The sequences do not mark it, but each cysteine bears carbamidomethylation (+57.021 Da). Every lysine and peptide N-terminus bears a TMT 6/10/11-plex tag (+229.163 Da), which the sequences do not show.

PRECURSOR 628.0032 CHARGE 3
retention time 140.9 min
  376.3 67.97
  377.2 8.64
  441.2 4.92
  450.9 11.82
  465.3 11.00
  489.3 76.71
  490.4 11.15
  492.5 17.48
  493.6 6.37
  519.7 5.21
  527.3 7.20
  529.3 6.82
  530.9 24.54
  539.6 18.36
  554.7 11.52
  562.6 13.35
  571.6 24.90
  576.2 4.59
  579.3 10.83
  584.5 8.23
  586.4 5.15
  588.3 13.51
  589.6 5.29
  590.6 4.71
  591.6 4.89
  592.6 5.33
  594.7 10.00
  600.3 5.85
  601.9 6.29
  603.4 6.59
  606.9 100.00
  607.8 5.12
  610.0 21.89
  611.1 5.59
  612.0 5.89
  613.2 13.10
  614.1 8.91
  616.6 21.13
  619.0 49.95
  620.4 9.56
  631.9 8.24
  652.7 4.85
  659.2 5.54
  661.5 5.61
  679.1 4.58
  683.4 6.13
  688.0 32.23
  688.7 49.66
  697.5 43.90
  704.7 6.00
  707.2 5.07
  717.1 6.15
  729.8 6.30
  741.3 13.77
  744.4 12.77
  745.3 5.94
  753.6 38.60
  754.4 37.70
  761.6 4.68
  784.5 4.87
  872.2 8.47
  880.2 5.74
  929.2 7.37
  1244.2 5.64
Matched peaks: 376.3 y(1), 489.3 y(2), 620.4 y(3), 529.3 b(2), 586.4 b(3), 744.4 b(5), 465.3 b(7)^2, 530.9 b(8)^2, 588.3 b(9)^2, 631.9 b(10)^2, 697.5 b(11)^2, 753.6 b(12)^2, 603.4 y(3)-17, 579.3 b(9)-18^2, 688.7 b(11)-18^2, 377.2 y(1) isotope, 490.4 y(2) isotope, 745.3 b(5) isotope
Putative IDs:
* IWGSAQGMDSMLK (0.99)
Modified residues: only the fixed ones; Calculated monoisotopic mass: 1880.9894 Da; Error: -0.9 ppm; Protein: Chromodomain Y-like protein (CDYL, Q9Y232); Position in protein: 577-589; Organism: Homo sapiens; Measured neutral mass: 1880.988 Da; Residues the ladder does not order: I1-W2, S4-A5, Q6-G7

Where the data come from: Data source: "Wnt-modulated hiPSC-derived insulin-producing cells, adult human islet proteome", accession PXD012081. Sample from Homo sapiens. Sample conditions: run type: fraction series; material: hiPSC-derived pancreatic endocrine cells and adult pancreatic islets (mixed in TMT pool); extract: basic pH reversed-phase peptide fraction. The protease here was trypsin. Spectra from Orbitrap Fusion, fragmentation method CID. Low-resolution MS/MS; allow 0.5 m/z on fragment masses.